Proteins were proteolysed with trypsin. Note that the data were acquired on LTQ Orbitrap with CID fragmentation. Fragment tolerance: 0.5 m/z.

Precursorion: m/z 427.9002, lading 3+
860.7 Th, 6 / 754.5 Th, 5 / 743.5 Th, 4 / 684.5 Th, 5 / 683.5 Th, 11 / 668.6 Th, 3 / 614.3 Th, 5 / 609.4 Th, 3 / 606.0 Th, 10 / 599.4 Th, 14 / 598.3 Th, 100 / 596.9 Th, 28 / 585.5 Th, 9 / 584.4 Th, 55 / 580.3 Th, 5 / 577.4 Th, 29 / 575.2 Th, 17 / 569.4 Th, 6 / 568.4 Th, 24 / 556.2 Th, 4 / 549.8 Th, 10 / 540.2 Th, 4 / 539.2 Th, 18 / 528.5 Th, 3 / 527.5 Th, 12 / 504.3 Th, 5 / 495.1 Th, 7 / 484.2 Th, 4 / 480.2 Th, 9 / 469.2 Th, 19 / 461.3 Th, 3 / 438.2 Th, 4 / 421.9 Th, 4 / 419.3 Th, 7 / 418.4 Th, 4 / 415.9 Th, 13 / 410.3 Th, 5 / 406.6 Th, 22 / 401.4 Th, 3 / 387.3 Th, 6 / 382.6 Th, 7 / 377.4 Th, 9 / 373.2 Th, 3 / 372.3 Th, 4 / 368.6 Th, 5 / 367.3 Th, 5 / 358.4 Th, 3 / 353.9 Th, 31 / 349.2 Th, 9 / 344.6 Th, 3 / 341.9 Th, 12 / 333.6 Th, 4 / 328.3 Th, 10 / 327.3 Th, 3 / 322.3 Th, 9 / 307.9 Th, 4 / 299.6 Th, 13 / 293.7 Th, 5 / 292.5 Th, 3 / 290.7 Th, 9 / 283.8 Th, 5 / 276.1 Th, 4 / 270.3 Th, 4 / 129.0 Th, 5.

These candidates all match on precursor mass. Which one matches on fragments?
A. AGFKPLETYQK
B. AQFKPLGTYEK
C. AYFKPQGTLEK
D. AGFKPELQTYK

AGFKPLETYQK, listed as A. The b and y ions that match come to 14 for A, 8 for B, 5 for C and 9 for D.

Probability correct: 0.99
Marked peaks:
  438.2 y_3
  539.2 y_4
  577.4 y_9^2
  606.0 y_10^2
  276.1 b_3
  614.3 b_6
  307.9 b_6^2
  743.5 b_7
  372.3 b_7^2
  596.9 y_10-18^2
  387.3 b_4-17
  568.4 b_10^2 or y_9-18^2
  540.2 y_4 M+1